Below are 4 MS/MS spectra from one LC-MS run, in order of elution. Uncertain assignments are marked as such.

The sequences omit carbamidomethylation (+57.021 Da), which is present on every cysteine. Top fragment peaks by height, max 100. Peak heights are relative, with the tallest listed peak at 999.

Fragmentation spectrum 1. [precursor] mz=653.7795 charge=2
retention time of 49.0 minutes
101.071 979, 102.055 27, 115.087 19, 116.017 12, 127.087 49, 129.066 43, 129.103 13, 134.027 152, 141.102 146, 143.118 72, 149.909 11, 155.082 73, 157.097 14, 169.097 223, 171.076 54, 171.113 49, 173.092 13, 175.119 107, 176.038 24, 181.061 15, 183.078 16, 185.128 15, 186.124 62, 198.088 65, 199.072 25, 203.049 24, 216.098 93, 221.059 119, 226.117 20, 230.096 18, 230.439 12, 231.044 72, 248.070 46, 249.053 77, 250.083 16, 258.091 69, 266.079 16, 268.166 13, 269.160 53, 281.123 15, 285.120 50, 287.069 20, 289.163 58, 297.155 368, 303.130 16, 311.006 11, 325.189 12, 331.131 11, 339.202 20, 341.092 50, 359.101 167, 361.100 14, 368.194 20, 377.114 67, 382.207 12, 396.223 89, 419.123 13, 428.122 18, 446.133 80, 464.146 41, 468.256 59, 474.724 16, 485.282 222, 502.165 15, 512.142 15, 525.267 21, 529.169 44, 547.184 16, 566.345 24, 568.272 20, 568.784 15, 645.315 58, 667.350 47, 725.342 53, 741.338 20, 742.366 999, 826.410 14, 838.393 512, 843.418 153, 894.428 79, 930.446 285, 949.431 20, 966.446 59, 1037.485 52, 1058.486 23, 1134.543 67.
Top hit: CSQ[Deamidated]STPCPVNR
P(correct): 99%
Theoretical neutral mass: 1305.5442 Da | Residues whose order the peaks leave open: C1-S2, P8-V9
Marked peaks: 742.366 -> y6, 930.446 -> y8, 485.282 -> y4, 359.101 -> b3-H2O, 843.418 -> y7, 175.119 -> y1, 446.133 -> b4-H2O, 377.114 -> b3, 468.256 -> y4-NH3, 645.315 -> y5, 289.163 -> y2, 725.342 -> y6-NH3, 248.070 -> b2, 464.146 -> b4, 547.184 -> b5-H2O

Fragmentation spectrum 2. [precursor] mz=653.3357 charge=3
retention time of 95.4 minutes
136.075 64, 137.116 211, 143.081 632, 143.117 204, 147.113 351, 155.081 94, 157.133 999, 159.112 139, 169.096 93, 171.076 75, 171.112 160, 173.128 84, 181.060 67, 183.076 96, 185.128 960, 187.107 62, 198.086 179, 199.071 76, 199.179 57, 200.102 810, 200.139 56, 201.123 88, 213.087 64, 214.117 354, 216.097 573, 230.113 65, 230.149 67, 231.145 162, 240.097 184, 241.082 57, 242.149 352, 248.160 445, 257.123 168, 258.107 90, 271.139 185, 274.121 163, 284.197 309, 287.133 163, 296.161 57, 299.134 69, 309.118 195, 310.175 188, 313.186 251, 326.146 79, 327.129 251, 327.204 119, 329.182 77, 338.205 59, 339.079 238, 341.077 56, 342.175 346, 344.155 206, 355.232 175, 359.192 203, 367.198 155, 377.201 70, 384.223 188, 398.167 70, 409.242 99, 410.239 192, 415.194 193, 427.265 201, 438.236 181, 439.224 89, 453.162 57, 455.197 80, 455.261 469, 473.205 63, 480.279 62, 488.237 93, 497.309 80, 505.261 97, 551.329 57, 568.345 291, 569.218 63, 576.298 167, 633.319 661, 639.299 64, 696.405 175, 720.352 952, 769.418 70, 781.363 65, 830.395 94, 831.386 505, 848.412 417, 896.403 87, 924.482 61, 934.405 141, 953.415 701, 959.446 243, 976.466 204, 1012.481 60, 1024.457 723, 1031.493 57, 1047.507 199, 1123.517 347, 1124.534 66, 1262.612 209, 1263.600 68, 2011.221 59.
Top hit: AAAQLLQSQAQQSGAQQ[Deamidated]TK
P(correct): 95%
Theoretical neutral mass: 1956.9865 Da | Residues whose order the peaks leave open: S8-Q9
Marked peaks: 720.352 -> y7, 633.319 -> y6, 143.081 -> b2, 216.097 -> int. SGA, 831.386 -> y8-NH3, 455.261 -> b5, 248.160 -> y2, 848.412 -> y8, 214.117 -> b3, 147.113 -> y1, 342.175 -> b4, 568.345 -> b6, 313.186 -> int. AQL, 959.446 -> y9-NH3, 344.155 -> int. QSQ, 976.466 -> y9, 359.192 -> y3-H2O, 427.265 -> a5, 1047.507 -> y10, 415.194 -> int. QSQA, 384.223 -> int. AAQL, 271.139 -> int. AAQ, 438.236 -> b5-NH3, 198.086 -> int. SGA-H2O, 355.232 -> int. QLL, 696.405 -> b7, 257.123 -> int. GAQ, 576.298 -> y5, 287.133 -> int. SQA, 505.261 -> y4, 830.395 -> y8-H2O, 488.237 -> y4-NH3, 326.146 -> int. QSQ-H2O, 329.182 -> int. LQS, 377.201 -> y3, 230.149 -> y2-H2O

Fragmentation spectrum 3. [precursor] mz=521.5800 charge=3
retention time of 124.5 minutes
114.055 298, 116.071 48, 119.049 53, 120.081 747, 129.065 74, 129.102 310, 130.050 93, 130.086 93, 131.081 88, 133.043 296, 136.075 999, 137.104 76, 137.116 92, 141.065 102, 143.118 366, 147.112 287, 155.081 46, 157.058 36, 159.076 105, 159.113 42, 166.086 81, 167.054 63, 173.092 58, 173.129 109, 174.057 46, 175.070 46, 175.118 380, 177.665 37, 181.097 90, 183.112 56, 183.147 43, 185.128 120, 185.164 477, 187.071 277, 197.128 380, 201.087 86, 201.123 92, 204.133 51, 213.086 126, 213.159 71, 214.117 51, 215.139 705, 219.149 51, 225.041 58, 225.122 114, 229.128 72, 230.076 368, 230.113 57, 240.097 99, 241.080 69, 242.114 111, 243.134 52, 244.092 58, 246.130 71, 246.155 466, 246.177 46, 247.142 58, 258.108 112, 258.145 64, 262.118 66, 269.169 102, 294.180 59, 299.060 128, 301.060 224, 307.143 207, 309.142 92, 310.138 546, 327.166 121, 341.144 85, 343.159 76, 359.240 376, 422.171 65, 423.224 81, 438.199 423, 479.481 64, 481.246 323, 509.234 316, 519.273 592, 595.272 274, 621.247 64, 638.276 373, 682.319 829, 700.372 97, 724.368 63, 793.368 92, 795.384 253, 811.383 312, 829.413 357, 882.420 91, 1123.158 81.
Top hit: ELPPDQAEYCIAR via the M+1 peak
P(correct): 85%
Theoretical neutral mass: 1560.7242 Da | Residues whose order the peaks leave open: E1-L2, P3-Q6, E8-Y9
Marked peaks: 136.075 -> imm. Y, 215.139 -> a2, 519.273 -> y4, 310.138 -> int. PPD, 246.155 -> y2, 438.199 -> int. PPDQ, 175.118 -> y1, 359.240 -> y3, 638.276 -> int. PPDQAE, 509.234 -> int. PPDQA, 811.383 -> y6, 133.043 -> imm. C(cam), 225.122 -> b2-H2O, 793.368 -> y6-H2O, 882.420 -> y7, 341.144 -> int. PDQ, 423.224 -> int. LPPD, 229.128 -> y2-NH3, 243.134 -> b2

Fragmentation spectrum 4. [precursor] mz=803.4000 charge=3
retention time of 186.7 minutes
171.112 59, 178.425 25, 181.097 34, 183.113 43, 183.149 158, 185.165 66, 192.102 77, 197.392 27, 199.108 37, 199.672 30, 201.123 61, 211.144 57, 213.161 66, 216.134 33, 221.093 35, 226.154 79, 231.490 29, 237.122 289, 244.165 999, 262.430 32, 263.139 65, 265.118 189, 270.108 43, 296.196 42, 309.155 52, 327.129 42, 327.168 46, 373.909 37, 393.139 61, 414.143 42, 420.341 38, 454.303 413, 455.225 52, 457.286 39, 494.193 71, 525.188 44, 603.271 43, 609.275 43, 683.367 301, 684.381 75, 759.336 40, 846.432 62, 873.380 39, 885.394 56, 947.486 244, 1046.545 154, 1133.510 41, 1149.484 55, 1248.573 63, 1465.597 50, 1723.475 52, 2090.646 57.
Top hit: YTPTQQGNMQVLVTYGGDPIPK via the M+1 peak
P(correct): 80%
Marked peaks: 244.165 -> y2, 454.303 -> y4, 683.367 -> y7, 237.122 -> a2, 947.486 -> y9, 265.118 -> b2, 183.149 -> int. PI-CO, 1046.545 -> y10, 226.154 -> y2-H2O, 213.161 -> int. VL, 185.165 -> int. VL-CO, 1248.573 -> b11, 846.432 -> y8, 393.139 -> int. YGGD, 201.123 -> int. VT, 171.112 -> int. TP-CO, 211.144 -> int. PI, 1149.484 -> b10, 309.155 -> int. PTQ-H2O, 455.225 -> int. PTQQ, 327.168 -> int. PTQ, 183.113 -> int. VT-H2O, 270.108 -> int. GDP, 327.129 -> int. GGDP, 759.336 -> b7-NH3, 873.380 -> b8-NH3, 199.108 -> int. TP, 221.093 -> int. YG, 181.097 -> int. TP-H2O

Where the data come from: Material from Homo sapiens was analysed. Conditions of this sample: material: eutopic endometrial stromal cells; clinical group: control (no endometriosis); method: SILAC spike-in standard, Q Exactive LC-MS/MS. Protease used: trypsin. For these spectra the fragmentation method was HCD.